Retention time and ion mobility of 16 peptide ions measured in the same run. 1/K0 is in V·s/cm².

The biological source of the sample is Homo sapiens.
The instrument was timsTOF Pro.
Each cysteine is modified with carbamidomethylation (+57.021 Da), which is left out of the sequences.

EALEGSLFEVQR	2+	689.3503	60.8	0.962
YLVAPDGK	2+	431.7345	40.8	0.789
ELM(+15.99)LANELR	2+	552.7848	40.0	0.877
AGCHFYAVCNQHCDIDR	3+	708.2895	32.2	0.915
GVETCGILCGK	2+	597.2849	40.2	0.905
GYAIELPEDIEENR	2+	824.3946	67.1	1.064
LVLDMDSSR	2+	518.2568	44.5	0.862
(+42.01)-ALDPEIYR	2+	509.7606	39.4	0.858
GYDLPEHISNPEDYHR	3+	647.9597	45.3	0.924
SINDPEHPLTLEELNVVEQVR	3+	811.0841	76.8	0.954
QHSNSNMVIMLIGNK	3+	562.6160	58.5	0.845
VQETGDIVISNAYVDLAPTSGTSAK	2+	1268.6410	73.6	1.328
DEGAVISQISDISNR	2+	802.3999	64.3	1.048
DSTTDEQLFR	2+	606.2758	43.2	0.900
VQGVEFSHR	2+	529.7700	23.0	0.872
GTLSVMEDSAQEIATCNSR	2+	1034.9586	62.3	1.170